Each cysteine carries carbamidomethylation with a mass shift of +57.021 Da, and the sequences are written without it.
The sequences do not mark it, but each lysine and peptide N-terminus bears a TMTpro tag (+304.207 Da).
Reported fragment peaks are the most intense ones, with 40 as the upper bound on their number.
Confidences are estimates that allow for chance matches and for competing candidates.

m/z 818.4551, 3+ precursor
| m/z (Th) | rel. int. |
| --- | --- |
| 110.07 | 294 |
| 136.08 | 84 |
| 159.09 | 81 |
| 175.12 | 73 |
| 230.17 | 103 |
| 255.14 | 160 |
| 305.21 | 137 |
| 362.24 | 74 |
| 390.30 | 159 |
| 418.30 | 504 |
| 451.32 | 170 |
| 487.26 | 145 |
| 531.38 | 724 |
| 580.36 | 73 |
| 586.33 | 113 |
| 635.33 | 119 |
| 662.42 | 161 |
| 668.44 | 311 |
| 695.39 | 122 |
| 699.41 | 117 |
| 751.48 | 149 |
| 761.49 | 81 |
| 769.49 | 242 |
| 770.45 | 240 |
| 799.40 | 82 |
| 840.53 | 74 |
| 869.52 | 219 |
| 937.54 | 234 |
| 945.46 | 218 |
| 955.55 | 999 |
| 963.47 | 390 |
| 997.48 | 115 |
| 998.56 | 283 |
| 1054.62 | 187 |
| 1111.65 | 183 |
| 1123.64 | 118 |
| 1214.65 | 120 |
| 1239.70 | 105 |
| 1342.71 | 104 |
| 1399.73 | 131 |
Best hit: LLHTADVCQLEVALVGASPR
Est. probability: 99%
Modified residues: only the fixed ones
Intensity explained: 75%
Cleavages seen: 16 of 19
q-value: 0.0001
Protein's organism: Mus musculus
Peak identities: {"955.55": "b6", "531.38": "b2", "418.30": "b1", "668.44": "b3", "110.07": "Imm-H", "998.56": "y10", "769.49": "b4", "770.45": "y8", "937.54": "b6-H2O", "869.52": "y9", "1054.62": "b7", "1111.65": "y11", "255.14": "y2-NH3", "390.30": "a1", "751.48": "b4-H2O", "487.26": "y5", "305.21": "whole tag", "1399.73": "y13", "1214.65": "b8", "699.41": "y7", "586.33": "y6", "1239.70": "y12", "1342.71": "b9", "840.53": "b5", "175.12": "y1"}

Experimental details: The sample was obtained from Mus musculus. The enzyme used for digestion was trypsin. Instrument of acquisition: Orbitrap Fusion Lumos.